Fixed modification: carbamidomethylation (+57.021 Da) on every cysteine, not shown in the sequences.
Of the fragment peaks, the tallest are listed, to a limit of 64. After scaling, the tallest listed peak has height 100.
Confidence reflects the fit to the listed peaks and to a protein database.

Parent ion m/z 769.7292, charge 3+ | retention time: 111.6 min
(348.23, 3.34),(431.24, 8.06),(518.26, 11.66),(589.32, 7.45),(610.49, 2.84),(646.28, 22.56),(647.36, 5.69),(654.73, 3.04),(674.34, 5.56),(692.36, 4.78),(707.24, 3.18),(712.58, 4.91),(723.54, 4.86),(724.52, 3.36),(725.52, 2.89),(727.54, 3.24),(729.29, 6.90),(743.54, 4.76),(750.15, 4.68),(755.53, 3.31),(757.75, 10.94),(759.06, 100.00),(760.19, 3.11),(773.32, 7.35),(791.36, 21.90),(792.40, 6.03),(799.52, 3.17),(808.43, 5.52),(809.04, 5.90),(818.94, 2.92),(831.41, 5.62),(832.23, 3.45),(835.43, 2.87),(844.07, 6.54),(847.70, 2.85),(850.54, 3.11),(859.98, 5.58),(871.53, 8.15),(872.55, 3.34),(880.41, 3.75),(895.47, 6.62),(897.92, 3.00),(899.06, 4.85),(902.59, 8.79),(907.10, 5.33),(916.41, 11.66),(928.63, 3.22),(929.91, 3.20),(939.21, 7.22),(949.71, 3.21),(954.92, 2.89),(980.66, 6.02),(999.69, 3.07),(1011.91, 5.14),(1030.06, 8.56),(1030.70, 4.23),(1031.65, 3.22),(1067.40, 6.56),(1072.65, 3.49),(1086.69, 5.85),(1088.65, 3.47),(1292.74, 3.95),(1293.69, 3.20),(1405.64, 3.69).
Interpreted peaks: 431.24 = y4; 518.26 = y5; 589.32 = y6; 646.28 = y7; 902.59 = y9; 1072.65 = y11; 610.49 = y12++; 759.06 = y15++; 808.43 = y16++; 844.07 = y17++; 916.41 = y19++; 980.66 = y20++; 1030.06 = y21++; 348.23 = b3; 692.36 = b7; 791.36 = b8; 1088.65 = b11; 1292.74 = b13; 1405.64 = b14; 831.41 = b16++; 859.98 = b17++; 895.47 = b18++; 674.34 = b7-H2O; 647.36 = y7 iso1; 792.40 = b8 iso1; 1293.69 = b13 iso1
Proposed peptide: TFVEGSAVPSLFGIQQGASGQAR
Match confidence: 0.99
Modified residues: none | Molecular formula: C101H159N29O33 | Calculated mass: 2306.1655 Da | Share of listed intensity explained: 63% | Bonds covered: 14 of 22 | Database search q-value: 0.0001 | Organism: Staphylococcus aureus | Neutral mass: 2306.166 Da | Order taken from the database: T1-F2, G5-S6, P9-L11, G20-R23

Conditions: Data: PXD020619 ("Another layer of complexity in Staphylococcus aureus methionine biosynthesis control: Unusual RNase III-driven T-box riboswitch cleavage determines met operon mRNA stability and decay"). The sample is from Staphylococcus aureus subsp. aureus str. Newman. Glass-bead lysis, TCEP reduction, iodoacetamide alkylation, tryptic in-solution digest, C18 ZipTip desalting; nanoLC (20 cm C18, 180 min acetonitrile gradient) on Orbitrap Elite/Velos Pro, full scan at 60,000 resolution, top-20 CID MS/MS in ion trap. Proteins were digested with trypsin. Spectra were acquired by CID fragmentation. The fragment scans are low resolution (about ±0.5 m/z).